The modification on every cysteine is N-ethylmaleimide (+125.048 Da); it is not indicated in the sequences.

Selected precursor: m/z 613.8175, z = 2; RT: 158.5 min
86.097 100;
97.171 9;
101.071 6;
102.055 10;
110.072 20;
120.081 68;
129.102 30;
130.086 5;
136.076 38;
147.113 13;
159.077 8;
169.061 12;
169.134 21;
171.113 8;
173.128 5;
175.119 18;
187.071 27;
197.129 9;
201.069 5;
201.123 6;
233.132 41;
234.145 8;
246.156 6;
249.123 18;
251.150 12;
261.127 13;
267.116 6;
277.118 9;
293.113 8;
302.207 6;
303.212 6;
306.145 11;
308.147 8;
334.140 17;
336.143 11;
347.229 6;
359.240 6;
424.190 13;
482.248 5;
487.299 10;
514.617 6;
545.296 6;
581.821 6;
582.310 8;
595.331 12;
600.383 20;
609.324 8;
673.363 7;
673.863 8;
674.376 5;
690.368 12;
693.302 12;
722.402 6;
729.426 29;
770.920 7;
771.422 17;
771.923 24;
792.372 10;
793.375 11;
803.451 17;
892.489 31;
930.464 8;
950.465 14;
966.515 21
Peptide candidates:
#1 M[Oxidation]LYLEDVLSK - 0.99
PTMs: oxidation on M1 | Precursor mass error: -4.9 ppm | Bond coverage: 6 of 9 | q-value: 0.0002 | Species: Drosophila melanogaster | Measured neutral mass: 1225.620 Da | Order not shown by the fragments: M1-L2, E5-V7
Peak identities:
* 147.113 = y1
* 234.145 = y2
* 347.229 = y3
* 690.368 = y6
* 803.451 = y7
* 966.515 = y8
* 261.127 = b2
* 424.190 = b3
* 129.102 = y1-H2O
* 130.086 = y1-NH3
* 197.129 = b2-CH4SO
* 233.132 = a2
* 581.821 = precursor-CH4SO++
* 86.097 = immonium L/I
* 102.055 = immonium E
* 136.076 = immonium Y

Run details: In terms of species, the sample is from Drosophila melanogaster. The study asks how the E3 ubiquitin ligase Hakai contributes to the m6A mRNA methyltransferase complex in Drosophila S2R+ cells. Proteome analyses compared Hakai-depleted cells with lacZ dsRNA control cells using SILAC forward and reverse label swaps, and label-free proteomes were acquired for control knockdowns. Sample details: strain: S2R+; material: cells; genotype: control knockdown (lacZ dsRNA). The digest was prepared with trypsin. Acquisition: HCD on Q Exactive Plus.